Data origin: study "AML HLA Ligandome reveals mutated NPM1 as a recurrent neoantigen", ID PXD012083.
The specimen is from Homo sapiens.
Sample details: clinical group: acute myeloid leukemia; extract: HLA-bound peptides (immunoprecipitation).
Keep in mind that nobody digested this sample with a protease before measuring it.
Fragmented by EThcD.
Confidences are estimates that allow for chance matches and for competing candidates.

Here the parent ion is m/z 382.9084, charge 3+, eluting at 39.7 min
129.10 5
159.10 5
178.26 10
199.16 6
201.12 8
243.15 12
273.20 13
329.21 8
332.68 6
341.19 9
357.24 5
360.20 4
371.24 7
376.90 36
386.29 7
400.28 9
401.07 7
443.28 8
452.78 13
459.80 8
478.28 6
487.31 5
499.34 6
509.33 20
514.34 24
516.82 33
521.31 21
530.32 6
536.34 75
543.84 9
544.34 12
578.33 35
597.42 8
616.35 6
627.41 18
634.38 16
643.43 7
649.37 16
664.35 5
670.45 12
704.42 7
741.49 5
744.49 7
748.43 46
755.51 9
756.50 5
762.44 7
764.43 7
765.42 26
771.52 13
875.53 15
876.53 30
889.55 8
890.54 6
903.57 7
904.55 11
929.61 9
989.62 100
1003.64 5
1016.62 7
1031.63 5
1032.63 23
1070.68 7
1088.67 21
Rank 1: VRIQRAYKL, firm, 99%
Mods: none
Chemical formula: C52H91N17O12
Share of listed intensity explained: 29%
Cleavages seen: 8 of 8
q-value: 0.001
Protein match: Abnormal spindle-like microcephaly-associated protein (ASPM, Q8IZT6)
Position in protein: 3122-3130
Organism: Homo sapiens
Observed mass: 1145.703 Da
Order not fixed by the main ion series: none
Peak labels: 478.28: z4; 634.38: z5; 762.44: z6; 875.53: z7; 1031.63: z8; 273.20: c2; 386.29: c3; 514.34: c4; 670.45: c5; 741.49: c6; 371.24: c6²⁺; 904.55: c7; 452.78: c7²⁺; 1032.63: c8; 516.82: c8²⁺; 876.53: z7+H; 376.90: parent-H2O³⁺